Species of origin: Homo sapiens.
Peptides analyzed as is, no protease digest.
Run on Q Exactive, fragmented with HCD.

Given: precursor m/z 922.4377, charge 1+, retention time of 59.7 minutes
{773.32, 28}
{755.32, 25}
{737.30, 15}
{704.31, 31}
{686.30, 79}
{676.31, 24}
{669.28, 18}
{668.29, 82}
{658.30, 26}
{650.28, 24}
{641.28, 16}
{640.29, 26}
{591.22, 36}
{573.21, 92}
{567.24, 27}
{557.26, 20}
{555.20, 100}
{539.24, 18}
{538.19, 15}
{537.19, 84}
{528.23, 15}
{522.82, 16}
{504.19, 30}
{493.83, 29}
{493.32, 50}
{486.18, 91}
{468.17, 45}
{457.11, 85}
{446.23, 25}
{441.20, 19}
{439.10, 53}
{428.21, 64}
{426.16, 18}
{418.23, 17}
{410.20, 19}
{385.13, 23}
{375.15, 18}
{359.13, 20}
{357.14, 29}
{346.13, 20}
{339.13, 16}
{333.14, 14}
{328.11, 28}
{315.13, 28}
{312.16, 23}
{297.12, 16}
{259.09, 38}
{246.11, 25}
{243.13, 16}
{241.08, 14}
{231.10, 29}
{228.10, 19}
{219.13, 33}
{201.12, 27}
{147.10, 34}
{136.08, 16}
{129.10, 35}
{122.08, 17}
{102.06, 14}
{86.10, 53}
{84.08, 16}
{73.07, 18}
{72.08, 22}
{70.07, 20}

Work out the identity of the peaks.
m/z 86.10: immonium L/I
m/z 102.06: a1
m/z 201.12: y2-H2O
m/z 219.13: y2
m/z 228.10: SGT-H2O internal
m/z 231.10: a2
m/z 246.11: SGT internal
m/z 259.09: b2
m/z 333.14: SGTS internal
m/z 346.13: b3
m/z 375.15: ESGT internal
m/z 385.13: b4-H2O
m/z 486.18: b5-H2O
m/z 504.19: b5
m/z 573.21: b6-H2O
m/z 591.22: b6
m/z 676.31: a7
m/z 686.30: b7-H2O
m/z 704.31: b7
m/z 773.32: b8-H2O

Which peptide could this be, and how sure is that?
EESGTSISL (0.99)